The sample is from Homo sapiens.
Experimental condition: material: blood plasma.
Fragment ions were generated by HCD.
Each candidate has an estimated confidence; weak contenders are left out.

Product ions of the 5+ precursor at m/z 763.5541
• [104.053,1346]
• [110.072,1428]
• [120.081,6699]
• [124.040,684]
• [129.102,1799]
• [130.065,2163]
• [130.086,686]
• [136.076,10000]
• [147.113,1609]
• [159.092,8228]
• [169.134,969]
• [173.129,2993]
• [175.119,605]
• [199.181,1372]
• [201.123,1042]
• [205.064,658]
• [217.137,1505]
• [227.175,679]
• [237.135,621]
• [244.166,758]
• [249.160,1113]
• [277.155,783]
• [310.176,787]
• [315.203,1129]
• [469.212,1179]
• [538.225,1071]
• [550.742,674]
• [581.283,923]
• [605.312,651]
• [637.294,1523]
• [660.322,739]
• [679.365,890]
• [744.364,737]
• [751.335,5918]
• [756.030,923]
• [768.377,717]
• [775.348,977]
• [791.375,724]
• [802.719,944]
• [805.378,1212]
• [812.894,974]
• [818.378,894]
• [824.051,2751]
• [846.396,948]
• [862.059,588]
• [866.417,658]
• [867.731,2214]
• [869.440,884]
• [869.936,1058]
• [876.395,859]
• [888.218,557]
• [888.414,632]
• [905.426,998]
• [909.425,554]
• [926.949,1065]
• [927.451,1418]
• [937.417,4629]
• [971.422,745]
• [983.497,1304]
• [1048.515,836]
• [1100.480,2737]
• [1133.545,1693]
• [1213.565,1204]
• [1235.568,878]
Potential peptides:
#1 HVGDEVNWYLMGM[Oxidation]GNEIDLHTVHFHGHSFQYK (strong)
#2 HVGDEVNWYLM[Oxidation]GMGNEIDLHTVHFHGHSFQYK (very weak)
Precursor error: +2.3 ppm
Matched intensity: 76%
Stretches of unproven order: H1-V2, G3-E5, G12-M13, G14-E16, T21-H25, G26-Q30
Fragment annotation for the leading candidate:
104.053 imm M
110.072 imm H
120.081 imm F
129.102 y1-H2O
130.086 y1-NH3
136.076 imm Y
147.113 y1
159.092 imm W
173.129 internal-TV-CO
201.123 internal-TV
205.064 internal-GM[Oxidation]
237.135 b2
249.160 internal-YL-CO
277.155 internal-YL
310.176 y2
469.212 b8 2+
538.225 b5
550.742 b9 2+
637.294 b6
744.364 y12 2+
751.335 b7
756.030 y19 3+
812.894 y13 2+
824.051 y21 3+
866.417 y7
867.731 y22 3+
869.440 y14 2+
869.936 y14 2+ 13C
905.426 y23 3+
909.425 a8
926.949 y15 2+
927.451 y15 2+ 13C
937.417 b8
983.497 y16 2+
1100.480 b9
1133.545 y19 2+
1213.565 b10
1235.568 y21 2+